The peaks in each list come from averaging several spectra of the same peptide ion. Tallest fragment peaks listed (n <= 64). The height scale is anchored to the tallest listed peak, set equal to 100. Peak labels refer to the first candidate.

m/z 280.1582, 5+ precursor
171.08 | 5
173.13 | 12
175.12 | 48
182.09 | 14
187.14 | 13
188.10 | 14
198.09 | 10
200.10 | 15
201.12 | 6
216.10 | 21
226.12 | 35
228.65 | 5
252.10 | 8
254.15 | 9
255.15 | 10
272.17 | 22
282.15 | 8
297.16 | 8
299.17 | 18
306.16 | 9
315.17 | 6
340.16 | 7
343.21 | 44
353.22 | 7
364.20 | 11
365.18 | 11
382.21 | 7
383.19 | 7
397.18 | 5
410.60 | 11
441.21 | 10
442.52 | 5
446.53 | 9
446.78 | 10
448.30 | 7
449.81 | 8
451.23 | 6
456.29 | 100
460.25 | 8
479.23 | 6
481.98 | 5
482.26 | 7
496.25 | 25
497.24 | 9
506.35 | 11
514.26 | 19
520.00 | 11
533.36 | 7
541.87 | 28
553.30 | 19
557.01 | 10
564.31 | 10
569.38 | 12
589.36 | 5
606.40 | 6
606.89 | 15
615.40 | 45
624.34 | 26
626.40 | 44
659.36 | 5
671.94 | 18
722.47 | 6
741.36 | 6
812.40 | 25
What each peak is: 456.29 (y4); 175.12 (y1); 343.21 (y3); 626.40 (y6); 624.34 (b7); 272.17 (y2); 514.26 (y10-NH3++); 553.30 (b6); 569.38 (y5); 255.15 (y2-NH3); 482.26 (internal PLAAE); 353.22 (b4); 228.65 (y4++)
Assignment: APLAAEAM[Oxidation]GIIAPR [0.99]
Modified residues: oxidation on M8; Chemical formula: C61H105N17O18S; Monoisotopic mass: 1395.7544 Da; Matched intensity: 38%; Bond coverage: 9 of 13; From protein: Acetyl-coenzyme A carboxylase carboxyl transferase subunit alpha (accA, P0ABD5); Residues: 244-257; Species: Escherichia coli; Order not fixed by the main ion series: A1-A4, A5-E6

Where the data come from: The sample analysed here came from Escherichia coli. How were the ions fragmented? By HCD.